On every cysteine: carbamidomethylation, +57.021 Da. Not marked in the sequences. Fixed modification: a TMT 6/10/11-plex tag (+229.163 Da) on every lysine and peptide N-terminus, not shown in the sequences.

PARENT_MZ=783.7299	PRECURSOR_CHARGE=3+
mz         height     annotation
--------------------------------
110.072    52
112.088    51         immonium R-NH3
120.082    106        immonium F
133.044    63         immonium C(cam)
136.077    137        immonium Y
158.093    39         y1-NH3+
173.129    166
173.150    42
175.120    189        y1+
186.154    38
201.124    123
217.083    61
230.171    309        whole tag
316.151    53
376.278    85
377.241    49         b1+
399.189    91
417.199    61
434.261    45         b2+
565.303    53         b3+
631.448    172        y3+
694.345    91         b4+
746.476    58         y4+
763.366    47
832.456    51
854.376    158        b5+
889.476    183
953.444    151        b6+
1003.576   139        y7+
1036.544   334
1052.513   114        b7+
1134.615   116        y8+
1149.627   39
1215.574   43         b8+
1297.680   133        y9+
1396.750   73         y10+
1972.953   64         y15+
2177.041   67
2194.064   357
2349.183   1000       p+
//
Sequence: FGMECVVYMGAEDVKR
Confidence: 99%
Molecular formula: C97[13C]8H167N23[15N]2O29S3
Theoretical neutral mass: 2348.1733 Da
Mass error: -2.3 ppm
Explained intensity: 64%
Backbone bonds with an ion: 12 of 15
Protein: Tryptophan synthase beta chain (trpB, Q0K8H5)
Position in protein: 129-144
Protein's organism: Cupriavidus necator
Order taken from the database: G10-E12, V14-K15

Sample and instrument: Sample species: Cupriavidus necator H16. The sample: strain: H16; material: cells. Protein cleavage by trypsin. Tandem mass spectra were obtained on Q Exactive. Where isotope peaks gave a fragment's charge, it was converted to its singly charged m/z.